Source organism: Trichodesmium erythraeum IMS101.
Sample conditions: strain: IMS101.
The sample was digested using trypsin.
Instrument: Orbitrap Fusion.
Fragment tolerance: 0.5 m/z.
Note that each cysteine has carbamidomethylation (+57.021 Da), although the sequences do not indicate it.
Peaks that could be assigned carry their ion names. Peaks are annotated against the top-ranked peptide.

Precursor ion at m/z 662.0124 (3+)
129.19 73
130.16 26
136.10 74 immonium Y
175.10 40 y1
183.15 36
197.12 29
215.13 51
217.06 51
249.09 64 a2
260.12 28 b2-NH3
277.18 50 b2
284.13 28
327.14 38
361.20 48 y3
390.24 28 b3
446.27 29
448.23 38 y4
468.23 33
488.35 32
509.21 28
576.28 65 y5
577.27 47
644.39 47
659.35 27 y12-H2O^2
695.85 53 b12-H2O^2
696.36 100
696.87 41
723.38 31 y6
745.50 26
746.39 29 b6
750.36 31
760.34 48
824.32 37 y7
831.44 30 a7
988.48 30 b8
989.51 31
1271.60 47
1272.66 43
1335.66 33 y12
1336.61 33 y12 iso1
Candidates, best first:
1. LYLMKPIETATM(+15.99)QSSVR [very high]
Calculated monoisotopic mass: 1983.0169 Da | Mass error: -0.8 ppm | Explained intensity: 45% | Cleavages seen: 11 of 16 | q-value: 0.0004 | Measured neutral mass: 1983.015 Da | Stretches of unproven order: L1-Y2, M4-K5, I7-E8, T9-A10, S15-V16